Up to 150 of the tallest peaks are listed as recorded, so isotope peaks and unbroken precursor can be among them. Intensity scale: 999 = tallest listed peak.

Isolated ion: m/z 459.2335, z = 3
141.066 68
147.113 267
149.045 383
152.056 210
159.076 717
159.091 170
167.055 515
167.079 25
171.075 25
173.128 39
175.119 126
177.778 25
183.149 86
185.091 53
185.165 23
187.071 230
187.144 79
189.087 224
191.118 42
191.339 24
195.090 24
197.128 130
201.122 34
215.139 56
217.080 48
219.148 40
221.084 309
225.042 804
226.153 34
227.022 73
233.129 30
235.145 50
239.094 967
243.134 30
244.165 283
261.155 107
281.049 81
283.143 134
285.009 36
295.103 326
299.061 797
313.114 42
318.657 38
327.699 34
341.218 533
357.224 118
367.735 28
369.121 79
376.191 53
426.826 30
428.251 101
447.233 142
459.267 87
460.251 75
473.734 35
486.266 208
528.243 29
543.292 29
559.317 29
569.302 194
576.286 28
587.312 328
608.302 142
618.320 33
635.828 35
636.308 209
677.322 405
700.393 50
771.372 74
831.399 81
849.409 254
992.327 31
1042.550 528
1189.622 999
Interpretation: DAFSREEISPPK (prob. 0.98)
Modifications: none
Chemical formula: C60H94N16O21
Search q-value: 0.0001
Protein: Uncharacterized protein ZK1098.2 (ZK1098.2, P34601)
Location: 22-33
Taxon: Caenorhabditis elegans
Neutral mass: 1374.679 Da
Order not fixed by the main ion series: D1-A2, S4-I8
Peak identities: 147.113: y1, 159.076: a2, 187.071: b2, 226.153: y2-H2O, 244.165: y2, 341.218: y3, 428.251: y4, 1042.550: y9, 1189.622: y10

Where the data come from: Sample organism: Caenorhabditis elegans. Cleaved with trypsin. Instrument = Q Exactive. Processing: isotope clusters collapsed and converted to charge 1; other peaks left as measured.